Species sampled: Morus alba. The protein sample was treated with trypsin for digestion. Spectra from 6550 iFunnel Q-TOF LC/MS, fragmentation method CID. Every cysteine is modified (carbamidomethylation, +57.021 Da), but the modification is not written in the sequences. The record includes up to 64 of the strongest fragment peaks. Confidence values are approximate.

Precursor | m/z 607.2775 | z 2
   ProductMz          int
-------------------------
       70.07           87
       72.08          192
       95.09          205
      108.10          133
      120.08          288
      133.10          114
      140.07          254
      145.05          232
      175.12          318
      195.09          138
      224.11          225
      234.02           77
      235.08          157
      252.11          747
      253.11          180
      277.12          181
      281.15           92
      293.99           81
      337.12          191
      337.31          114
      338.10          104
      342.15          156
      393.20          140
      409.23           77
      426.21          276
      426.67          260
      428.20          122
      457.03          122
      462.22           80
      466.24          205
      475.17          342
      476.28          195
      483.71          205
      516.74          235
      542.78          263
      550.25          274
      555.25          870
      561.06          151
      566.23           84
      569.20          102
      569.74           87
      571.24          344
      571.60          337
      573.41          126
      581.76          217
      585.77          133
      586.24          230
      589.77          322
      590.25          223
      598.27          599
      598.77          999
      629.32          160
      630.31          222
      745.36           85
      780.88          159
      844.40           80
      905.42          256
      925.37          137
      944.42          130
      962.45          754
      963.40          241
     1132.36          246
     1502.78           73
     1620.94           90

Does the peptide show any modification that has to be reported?
None to report.

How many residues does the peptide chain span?
Number of residues: 10.

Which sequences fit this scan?
NHGFEYGPHR - firm, 99%

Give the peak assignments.
70.07 (immonium P), 120.08 (immonium F), 175.12 (y1), 224.11 (a2), 235.08 (b2-NH3), 252.11 (b2), 409.23 (y3), 550.25 (y9²⁺), 598.27 (parent-H2O²⁺), 598.77 (parent-NH3²⁺), 629.32 (y5), 905.42 (y7), 962.45 (y8)

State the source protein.
DUF642 domain-containing protein (L484_003208, W9RT32, Morus notabilis), residues 207 to 216.

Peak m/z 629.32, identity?
m/z 629.32 represents y5, namely the last 5 residues (YGPHR), charge 1+.